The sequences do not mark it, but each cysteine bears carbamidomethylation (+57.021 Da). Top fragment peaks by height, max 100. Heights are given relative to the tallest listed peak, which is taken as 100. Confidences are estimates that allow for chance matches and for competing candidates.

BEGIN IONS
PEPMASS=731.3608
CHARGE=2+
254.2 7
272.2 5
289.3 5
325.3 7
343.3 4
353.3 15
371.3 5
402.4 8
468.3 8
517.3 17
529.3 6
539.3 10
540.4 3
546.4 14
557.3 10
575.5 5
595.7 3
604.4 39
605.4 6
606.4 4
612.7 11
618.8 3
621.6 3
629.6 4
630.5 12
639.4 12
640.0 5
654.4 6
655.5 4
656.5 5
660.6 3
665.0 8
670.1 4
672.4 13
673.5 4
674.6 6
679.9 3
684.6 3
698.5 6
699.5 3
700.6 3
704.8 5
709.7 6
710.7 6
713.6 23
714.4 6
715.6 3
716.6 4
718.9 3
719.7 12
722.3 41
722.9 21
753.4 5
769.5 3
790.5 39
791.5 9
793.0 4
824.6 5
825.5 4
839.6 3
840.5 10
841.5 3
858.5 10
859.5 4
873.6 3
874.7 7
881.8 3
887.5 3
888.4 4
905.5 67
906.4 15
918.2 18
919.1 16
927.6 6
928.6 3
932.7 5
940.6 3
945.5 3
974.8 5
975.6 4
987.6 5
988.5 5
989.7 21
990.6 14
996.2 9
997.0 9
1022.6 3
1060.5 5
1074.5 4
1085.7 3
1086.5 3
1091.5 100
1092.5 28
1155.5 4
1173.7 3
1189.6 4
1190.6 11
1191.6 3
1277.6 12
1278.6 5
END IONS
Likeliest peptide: LASVWDWSDLNR
Match probability: 99%
Modifications: none | Error: +1.5 ppm | Explained intensity: 61% | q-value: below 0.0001 | Stretches of unproven order: L1-A2, N11-R12
Peak identities: 254.2 b3-18, 289.3 y2, 343.3 a4, 353.3 b4-18, 371.3 b4, 402.4 y3, 517.3 y4, 529.3 a5, 539.3 b5-18, 540.4 b5-18 M+1, 546.4 y8^2, 557.3 b5, 604.4 y5, 605.4 y5 M+1, 630.5 y10-18^2, 639.4 y10^2, 654.4 b6-18, 672.4 b6, 673.5 b6 M+1, 722.3 p-18^2, 790.5 y6, 791.5 y6 M+1, 840.5 b7-18, 841.5 b7-18 M+1, 858.5 b7, 859.5 b7 M+1, 887.5 y7-18, 888.4 y7-17, 905.5 y7, 906.4 y7 M+1, 945.5 b8, 1060.5 b9, 1074.5 y8-17, 1091.5 y8, 1092.5 y8 M+1, 1155.5 b10-18, 1190.6 y9, 1191.6 y9 M+1, 1277.6 y10, 1278.6 y10 M+1

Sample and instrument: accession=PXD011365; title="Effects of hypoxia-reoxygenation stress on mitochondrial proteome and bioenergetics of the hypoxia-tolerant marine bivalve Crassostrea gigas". The sample comes from Magallana gigas. The peptides result from digestion with trypsin. The fragment scans are low resolution (about ±0.5 m/z).